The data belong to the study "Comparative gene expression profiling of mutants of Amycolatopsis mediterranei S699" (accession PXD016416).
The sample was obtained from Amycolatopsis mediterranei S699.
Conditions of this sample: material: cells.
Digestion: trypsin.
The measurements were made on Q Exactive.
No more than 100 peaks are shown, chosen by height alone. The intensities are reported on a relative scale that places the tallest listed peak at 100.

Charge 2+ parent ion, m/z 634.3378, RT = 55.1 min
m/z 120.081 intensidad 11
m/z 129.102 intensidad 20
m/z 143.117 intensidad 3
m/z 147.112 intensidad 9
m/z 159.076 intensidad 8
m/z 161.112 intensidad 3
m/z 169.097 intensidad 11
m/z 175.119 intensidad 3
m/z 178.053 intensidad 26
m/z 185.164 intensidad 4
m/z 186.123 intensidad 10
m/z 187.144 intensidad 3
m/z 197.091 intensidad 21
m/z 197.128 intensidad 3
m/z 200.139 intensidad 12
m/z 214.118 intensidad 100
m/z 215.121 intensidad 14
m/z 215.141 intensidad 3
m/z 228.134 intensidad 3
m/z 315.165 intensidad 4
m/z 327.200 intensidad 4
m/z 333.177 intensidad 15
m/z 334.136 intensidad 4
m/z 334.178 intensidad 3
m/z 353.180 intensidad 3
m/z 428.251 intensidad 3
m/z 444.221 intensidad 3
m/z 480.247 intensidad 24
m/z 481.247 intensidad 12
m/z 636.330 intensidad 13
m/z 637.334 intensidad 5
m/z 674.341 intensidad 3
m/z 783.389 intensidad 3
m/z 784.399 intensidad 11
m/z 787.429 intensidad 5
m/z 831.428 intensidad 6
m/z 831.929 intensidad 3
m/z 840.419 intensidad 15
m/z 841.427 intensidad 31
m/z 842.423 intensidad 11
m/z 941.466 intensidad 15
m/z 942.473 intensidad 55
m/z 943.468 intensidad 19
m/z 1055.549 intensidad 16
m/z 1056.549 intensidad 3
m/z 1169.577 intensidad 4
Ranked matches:
#1 VNITGFGVFE[Carbamidomethyl]K 0.90
Modified residues: carbamidomethylation on E10
Elemental formula: C59H90N14O17
Calculated monoisotopic mass: 1266.6608 Da
Error: +0.2 ppm
Intensity explained: 58%
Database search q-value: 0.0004
Precursor neutral mass: 1266.661 Da
Fragment matches: 120.081 imm. F, 129.102 y(1)-H2O, 147.112 y(1), 159.076 int. TG, 186.123 a(2), 197.091 b(2)-NH3, 200.139 int. NI-CO, 214.118 b(2), 215.121 b(2) iso1, 228.134 int. NI, 315.165 y(2)-H2O, 327.200 b(3), 333.177 y(2), 334.136 int. FE[Carbamidomethyl], 334.178 y(2) iso1, 428.251 b(4), 480.247 y(3), 481.247 y(3) iso1, 636.330 y(5), 637.334 y(5) iso1, 783.389 y(6), 840.419 y(7), 941.466 y(8)